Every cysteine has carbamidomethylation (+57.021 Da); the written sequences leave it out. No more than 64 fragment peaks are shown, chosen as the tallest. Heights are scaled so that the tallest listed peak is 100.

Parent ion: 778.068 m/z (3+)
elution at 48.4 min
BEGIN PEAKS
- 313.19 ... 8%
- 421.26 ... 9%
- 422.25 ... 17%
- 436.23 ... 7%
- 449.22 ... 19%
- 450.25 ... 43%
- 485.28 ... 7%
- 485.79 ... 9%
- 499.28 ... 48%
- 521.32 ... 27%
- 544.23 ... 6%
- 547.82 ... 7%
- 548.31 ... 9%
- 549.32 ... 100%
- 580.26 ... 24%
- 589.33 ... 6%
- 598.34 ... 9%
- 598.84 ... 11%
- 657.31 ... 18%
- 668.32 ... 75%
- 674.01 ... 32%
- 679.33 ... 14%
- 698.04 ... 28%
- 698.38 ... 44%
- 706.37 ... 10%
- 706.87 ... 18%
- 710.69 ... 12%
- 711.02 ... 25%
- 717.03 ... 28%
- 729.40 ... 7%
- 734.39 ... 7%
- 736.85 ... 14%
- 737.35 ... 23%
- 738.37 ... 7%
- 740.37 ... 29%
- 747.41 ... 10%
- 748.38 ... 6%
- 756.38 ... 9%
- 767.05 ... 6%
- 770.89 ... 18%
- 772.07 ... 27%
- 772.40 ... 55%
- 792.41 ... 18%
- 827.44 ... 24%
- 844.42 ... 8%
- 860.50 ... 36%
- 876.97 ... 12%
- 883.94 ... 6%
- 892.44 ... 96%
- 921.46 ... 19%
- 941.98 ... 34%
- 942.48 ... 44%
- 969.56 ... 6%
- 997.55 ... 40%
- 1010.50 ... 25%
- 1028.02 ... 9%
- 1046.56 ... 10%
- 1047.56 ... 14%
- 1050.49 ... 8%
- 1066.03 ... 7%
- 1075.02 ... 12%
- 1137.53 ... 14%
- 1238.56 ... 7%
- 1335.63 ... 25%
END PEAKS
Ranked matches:
1. LAQHVPTLHPTSEELVMGNMK (confidence 99%)
Chemical formula: C101H166N28O31S2
Monoisotopic mass: 2331.1715 Da
Bonds covered: 16 of 20
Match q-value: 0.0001
Marked peaks: {"313.19": "b3", "422.25": "a4", "436.23": "int AQHV", "449.22": "y4", "450.25": "b4", "499.28": "b9++", "521.32": "a5", "544.23": "int PTSEE", "547.82": "b10++", "548.31": "b10++ 13C", "549.32": "b5", "580.26": "y5", "589.33": "b11-H2O++", "598.34": "b11++", "598.84": "b11++ 13C", "657.31": "int PTSEEL", "668.32": "y12++", "679.33": "y6", "706.37": "b13++", "729.40": "b7-H2O", "736.85": "y13++", "737.35": "y13++ 13C", "740.37": "y20+++", "747.41": "b7", "770.89": "b14++", "772.07": "p-H2O+++", "772.40": "p-NH3+++", "792.41": "y7", "827.44": "b15++", "860.50": "b8", "876.97": "b16++", "883.94": "y16-NH3++", "892.44": "y16++", "921.46": "y8", "941.98": "y17++", "942.48": "b17++", "969.56": "a9", "997.55": "b9", "1010.50": "y18++", "1028.02": "b19++", "1050.49": "y9", "1066.03": "y19-NH3++", "1137.53": "y10", "1238.56": "y11", "1335.63": "y12"}

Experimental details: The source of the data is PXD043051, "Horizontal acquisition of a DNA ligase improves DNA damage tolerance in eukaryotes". The sample comes from Adineta vaga. Proteolysis was carried out with trypsin. Tandem mass spectra were obtained on timsTOF Pro.